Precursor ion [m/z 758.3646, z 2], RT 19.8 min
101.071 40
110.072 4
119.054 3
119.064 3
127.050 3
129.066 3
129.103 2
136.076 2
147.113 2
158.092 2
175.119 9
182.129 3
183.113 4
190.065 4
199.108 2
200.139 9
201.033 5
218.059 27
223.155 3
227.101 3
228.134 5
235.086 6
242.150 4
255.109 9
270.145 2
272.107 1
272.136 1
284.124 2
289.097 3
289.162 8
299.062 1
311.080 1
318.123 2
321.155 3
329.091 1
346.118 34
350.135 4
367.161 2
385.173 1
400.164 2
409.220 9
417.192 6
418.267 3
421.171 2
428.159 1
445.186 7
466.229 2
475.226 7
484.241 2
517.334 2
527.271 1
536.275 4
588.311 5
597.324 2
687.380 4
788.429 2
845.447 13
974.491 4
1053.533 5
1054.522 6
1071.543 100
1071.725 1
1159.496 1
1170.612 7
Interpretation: GC[+57.0215]QVPEGTVIGENR
How sure: confident
Other possibilities: none in contention
Formula: C61H102N20O23S
Mass error: -0.1 ppm
Bonds covered: 11 of 13
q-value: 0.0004
Protein match: Glucose-1-phosphate adenylyltransferase (glgC, A0A177NLZ8)
Protein positions: 383-396
Residues the ladder does not order: G1-C2, G11-E12
Explained peaks: 1071.543 -> y10, 101.071 -> immonium Q, 346.118 -> b3, 218.059 -> b2, 845.447 -> y8, 200.139 -> internal QV-CO, 175.119 -> y1, 289.162 -> y2, 445.186 -> b4, 475.226 -> y4, 1170.612 -> y11, 1054.522 -> y10-NH3, 417.192 -> a4, 228.134 -> internal QV, 588.311 -> y5, 1053.533 -> y10-H2O, 974.491 -> y9, 536.275 -> y10++, 190.065 -> a2, 687.380 -> y6, 289.097 -> internal C[+57.0215]Q, 227.101 -> internal PE, 484.241 -> internal PEGTV, 199.108 -> internal PE-CO, 318.123 -> a3, 788.429 -> y7, 597.324 -> internal PEGTVI, 284.124 -> internal PEG, 158.092 -> y1-NH3, 329.091 -> b3-NH3, 527.271 -> y10-H2O++, 385.173 -> internal PEGT, 272.136 -> y2-NH3, 428.159 -> b4-NH3

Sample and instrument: In terms of species, the sample is from Methylomonas sp. Sample details: strain: DH-1; material: cells; medium: nitrate mineral salts medium with 20% methane. Peptides were generated by digestion with trypsin. Spectra were acquired by HCD fragmentation; the instrument was Q Exactive Plus.